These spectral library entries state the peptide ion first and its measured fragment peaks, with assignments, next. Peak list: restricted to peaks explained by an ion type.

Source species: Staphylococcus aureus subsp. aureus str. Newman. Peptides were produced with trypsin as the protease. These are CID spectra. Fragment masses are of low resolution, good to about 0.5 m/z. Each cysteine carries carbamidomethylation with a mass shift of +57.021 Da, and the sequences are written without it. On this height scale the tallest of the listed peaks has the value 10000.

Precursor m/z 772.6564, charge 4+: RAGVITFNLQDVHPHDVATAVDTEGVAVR
<pre>
345.27:1212 [y_3]
501.31:6534 [y_5]
502.32:1570 [y_5 iso1]
625.17:1367 [y_18+++]
630.38:2786 [y_6]
634.14:2322 [b_17+++]
657.88:5976 [b_12++ or b_18+++]
715.43:9462 [b_20+++]
726.58:1617 [b_13++]
731.32:4231 [y_7]
732.47:1203 [y_7 iso1]
748.51:6543 [b_21+++]
820.38:5399 [b_23+++]
828.39:2671 [y_8-H2O]
846.44:8601 [y_8]
847.60:3656 [y_8 iso1]
863.51:10000 [b_24+++]
900.96:1221 [b_16++]
915.54:7596 [b_26+++]
939.19:6894 [b_27+++]
945.57:4195 [y_9]
946.59:1861 [y_9 iso1]
950.95:1487 [b_17++]
1072.33:4219 [b_20++]
1121.91:2709 [b_21++]
1179.56:2998 [b_22++]
</pre>
Chance of being right: 99%

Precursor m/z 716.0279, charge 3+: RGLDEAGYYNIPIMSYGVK
<pre>
447.73:2496 [y_8++]
513.50:388 [b_9++]
570.15:2756 [b_10++]
626.87:8135 [b_11++]
642.29:437 [b_6]
684.35:1005 [y_6]
862.53:1113 [b_8]
894.54:10000 [y_8]
1000.44:904 [b_18++]
1007.62:467 [y_9]
1025.67:525 [b_9]
1139.61:1182 [b_10]
1252.76:1630 [b_11]
</pre>
Chance of being right: 99%

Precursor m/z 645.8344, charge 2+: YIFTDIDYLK
<pre>
249.17:2301 [a_2]
277.24:1317 [b_2]
525.29:299 [b_4]
538.38:306 [y_4]
636.92:2585 [prec-H2O++]
753.47:195 [b_6]
766.46:1031 [y_6]
867.56:2161 [y_7]
868.68:262 [y_7 iso1]
996.52:490 [y_8-H2O]
1014.64:10000 [y_8]
</pre>
Chance of being right: 99%